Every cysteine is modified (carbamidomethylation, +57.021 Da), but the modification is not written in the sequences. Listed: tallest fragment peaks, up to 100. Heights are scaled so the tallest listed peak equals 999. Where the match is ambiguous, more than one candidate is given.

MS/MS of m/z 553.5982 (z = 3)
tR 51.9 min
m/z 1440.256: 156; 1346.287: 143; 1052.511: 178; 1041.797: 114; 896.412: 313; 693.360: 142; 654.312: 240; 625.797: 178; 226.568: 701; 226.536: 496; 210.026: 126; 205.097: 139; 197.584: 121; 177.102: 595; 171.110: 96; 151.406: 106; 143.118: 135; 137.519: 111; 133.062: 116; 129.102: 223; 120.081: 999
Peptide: GFFGPTGVDEEYRGK
Certainty: probable
Also possible: none found
Modified residues: none; Molecular formula: C75H107N19O24; Monoisotopic mass: 1657.7736 Da; Backbone bonds with an ion: 5 of 14; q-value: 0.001; Source protein: GNAT family N-acetyltransferase (ENU12_01010, A0A172T4U0); Location: 89-103; Measured neutral mass: 1657.773 Da
Peaks accounted for:
mz,ion
120.081,imm F
129.102,y1-H2O
177.102,a2
205.097,b2
625.797,y11++
654.312,y12++
896.412,y7
1052.511,y9

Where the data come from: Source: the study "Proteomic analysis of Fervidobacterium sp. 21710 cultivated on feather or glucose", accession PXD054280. The sample: organism: Fervidobacterium sp; strain: DSM 21710; genome: CP126500. enzyme=trypsin. Data acquired on Orbitrap Exploris 480.